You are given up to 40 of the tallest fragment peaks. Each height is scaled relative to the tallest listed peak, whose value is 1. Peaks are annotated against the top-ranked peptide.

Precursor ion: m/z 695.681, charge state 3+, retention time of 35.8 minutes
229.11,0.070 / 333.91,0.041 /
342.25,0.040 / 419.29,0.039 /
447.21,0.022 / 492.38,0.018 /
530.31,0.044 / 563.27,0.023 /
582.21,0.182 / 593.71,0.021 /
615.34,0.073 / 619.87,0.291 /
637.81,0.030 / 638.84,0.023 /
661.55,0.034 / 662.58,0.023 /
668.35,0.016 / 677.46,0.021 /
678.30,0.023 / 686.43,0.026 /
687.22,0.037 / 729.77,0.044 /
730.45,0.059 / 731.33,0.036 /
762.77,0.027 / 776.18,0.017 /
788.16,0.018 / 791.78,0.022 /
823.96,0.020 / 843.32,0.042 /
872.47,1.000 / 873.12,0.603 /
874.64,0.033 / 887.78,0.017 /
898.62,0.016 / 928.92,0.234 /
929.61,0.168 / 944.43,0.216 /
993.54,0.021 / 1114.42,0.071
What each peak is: {"872.47": "y16++", "619.87": "y17+++", "928.92": "y17++", "582.21": "y16+++", "229.11": "b2", "342.25": "b3", "637.81": "y12++", "686.43": "y6-NH3", "791.78": "b15++", "993.54": "y18++"}
Putative IDs: {"VEIPADWANAVDTEAKAER": 0.90}
Modifications: none | Formula: C90H141N25O32 | Calculated monoisotopic mass: 2084.0174 Da | Cleavages seen: 5 of 18 | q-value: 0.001 | Organism: Anaerotignum neopropionicum | Residues the ladder does not order: P4-W7, A8-A15, K16-R19

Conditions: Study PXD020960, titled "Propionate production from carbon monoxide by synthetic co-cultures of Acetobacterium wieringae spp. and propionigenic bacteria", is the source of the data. Organisms in this study: Acetobacterium wieringae and Anaerotignum neopropionicum DSM 3847. The sample: strain: Acetobacterium wieringae strain JM + Anaerotignum neopropionicum DSM 3847; material: cell pellet; treatment: carbon monoxide with 20 mM acetate; medium: basal medium with 1 mM formate, 0.1 g/L yeast extract, 20 mM acetate, CO/N2/CO2 (50:30:20) headspace; time: day 15; extract: SDS lysate, in-gel trypsin digest; fraction: gel slice 1. Protein cleavage by trypsin. These are CID spectra acquired on LTQ Orbitrap. Fragments were measured at unit resolution, so match them within 0.5 m/z.